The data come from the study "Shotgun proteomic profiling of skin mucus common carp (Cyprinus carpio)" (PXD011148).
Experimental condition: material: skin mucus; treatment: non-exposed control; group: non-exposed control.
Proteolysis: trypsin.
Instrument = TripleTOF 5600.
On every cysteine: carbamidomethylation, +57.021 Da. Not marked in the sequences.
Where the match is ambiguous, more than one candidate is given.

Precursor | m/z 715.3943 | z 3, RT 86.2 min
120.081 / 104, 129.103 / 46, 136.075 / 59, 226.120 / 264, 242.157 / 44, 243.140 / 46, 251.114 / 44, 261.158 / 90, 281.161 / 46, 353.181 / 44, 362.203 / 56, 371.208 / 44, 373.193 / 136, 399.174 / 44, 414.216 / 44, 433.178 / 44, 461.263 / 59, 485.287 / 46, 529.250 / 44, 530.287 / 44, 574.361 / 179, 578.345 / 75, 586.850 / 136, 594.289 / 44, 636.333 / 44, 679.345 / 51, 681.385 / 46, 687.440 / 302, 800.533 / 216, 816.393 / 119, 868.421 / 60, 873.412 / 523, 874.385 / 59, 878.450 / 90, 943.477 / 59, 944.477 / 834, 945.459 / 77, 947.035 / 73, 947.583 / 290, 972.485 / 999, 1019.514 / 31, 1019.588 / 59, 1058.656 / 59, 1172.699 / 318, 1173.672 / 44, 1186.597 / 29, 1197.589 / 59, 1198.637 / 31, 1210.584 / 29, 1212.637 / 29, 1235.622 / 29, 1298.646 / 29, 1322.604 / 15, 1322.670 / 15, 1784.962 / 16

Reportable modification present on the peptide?
No reportable modification.

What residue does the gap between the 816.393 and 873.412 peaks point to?
Delta = 57.019; match: glycine (G) (residue mass 57.021).

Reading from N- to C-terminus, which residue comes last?
K, lysine.

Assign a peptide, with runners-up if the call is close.
SAGSRVEEGVPQFLILVTGGK (high)

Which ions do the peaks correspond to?
m/z 972.485: b10
m/z 944.477: a10
m/z 873.412: b9
m/z 1172.699: y11
m/z 687.440: y7
m/z 947.583: y9
m/z 226.120: internal PQ
m/z 800.533: y8
m/z 574.361: y6
m/z 586.850: y11++
m/z 816.393: b8
m/z 120.081: immonium F
m/z 261.158: y3
m/z 578.345: y11-NH3++
m/z 461.263: y5
m/z 1197.589: b12
m/z 362.203: y4
m/z 129.103: y1-H2O

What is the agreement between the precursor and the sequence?
The m/z calculates to 715.3952, so the error is -1.2 ppm.

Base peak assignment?
The ion b10 accounts for m/z 972.485: the first 10 residues (SAGSRVEEGV), charge 1+.

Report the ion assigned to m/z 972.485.
What appears at m/z 972.485 is b10, namely the first 10 residues (SAGSRVEEGV), charge 1+.